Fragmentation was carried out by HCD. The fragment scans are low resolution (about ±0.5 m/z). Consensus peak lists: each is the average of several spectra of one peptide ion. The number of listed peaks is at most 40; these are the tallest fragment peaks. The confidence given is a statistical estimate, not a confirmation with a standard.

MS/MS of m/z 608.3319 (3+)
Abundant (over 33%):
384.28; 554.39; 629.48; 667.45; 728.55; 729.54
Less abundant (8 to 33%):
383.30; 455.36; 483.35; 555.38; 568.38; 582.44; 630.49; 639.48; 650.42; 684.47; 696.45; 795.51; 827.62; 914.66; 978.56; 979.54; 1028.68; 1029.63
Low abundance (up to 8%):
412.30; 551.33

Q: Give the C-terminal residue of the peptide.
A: K, lysine.

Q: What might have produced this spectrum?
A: VPQDNIQNSVVVFHVK
Reliability: very high

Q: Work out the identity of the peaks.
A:
- y3, 383.30
- y5, 629.48
- y6, 728.55
- y7, 827.62
- y8, 914.66
- y9, 1028.68
- b5, 554.39
- b6, 667.45
- b7, 795.51
- b8(2+), 455.36
- b6-17, 650.42
- b9-18, 978.56
- a4, 412.30
- a6, 639.48
- b5+i, 555.38
- y5+i, 630.49
- y6+i, 729.54
- b9-18+i, 979.54
- y9+i, 1029.63

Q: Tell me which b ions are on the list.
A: b5, b6, b7 and b8.

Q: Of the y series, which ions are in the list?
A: y3, y5, y6, y7, y8 and y9.

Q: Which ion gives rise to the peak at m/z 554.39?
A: The signal at m/z 554.39 is annotated b5: the first 5 residues (VPQDN), charge 1+.